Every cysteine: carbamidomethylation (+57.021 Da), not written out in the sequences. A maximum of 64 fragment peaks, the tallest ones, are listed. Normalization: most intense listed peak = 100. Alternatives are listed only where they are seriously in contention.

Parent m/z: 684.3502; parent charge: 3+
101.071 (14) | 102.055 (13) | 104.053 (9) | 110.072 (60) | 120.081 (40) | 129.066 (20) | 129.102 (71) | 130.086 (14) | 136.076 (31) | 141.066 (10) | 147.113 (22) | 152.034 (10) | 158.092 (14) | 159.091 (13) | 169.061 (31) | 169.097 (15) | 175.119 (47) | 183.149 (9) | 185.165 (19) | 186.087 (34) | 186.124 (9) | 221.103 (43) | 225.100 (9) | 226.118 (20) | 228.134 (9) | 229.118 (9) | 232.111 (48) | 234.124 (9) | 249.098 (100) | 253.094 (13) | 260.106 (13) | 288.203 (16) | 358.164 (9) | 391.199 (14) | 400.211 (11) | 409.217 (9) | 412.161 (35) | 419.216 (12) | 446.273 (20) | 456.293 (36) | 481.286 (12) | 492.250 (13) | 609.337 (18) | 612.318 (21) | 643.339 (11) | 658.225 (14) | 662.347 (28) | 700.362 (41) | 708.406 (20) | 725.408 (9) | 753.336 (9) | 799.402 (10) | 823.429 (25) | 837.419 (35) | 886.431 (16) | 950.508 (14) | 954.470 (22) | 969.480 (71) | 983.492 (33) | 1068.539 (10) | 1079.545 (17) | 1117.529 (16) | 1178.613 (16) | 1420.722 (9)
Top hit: RNPLMLEDVPSHTDLASR (prob. 0.99)
Chemical formula: C86H143N27O29S | Theoretical neutral mass: 2050.0266 Da | Explained intensity: 32% | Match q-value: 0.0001 | Organism: Neurospora crassa
Assignments: 102.055: imm E, 104.053: imm M, 110.072: imm H, 158.092: y1-NH3, 175.119: y1, 391.199: y7-H2O++, 400.211: y7++, 419.216: b7-NH3++, 446.273: y4, 481.286: b4, 492.250: y9++, 612.318: b5, 662.347: y6, 725.408: b6, 799.402: y7, 837.419: b7-NH3, 886.431: y8, 969.480: b8, 983.492: y9, 1068.539: b9

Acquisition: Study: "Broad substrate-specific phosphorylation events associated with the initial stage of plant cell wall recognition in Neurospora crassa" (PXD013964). The sample was obtained from Neurospora crassa. Experimental condition: strain: FGSC 2489; genotype: wild type; medium: Vogel's salts, pre-grown on 2% sucrose; treatment: glucomannodextrins; dose: 2 mM; time: 2 minute. Enzyme used for proteolysis: trypsin. Measured on Q Exactive.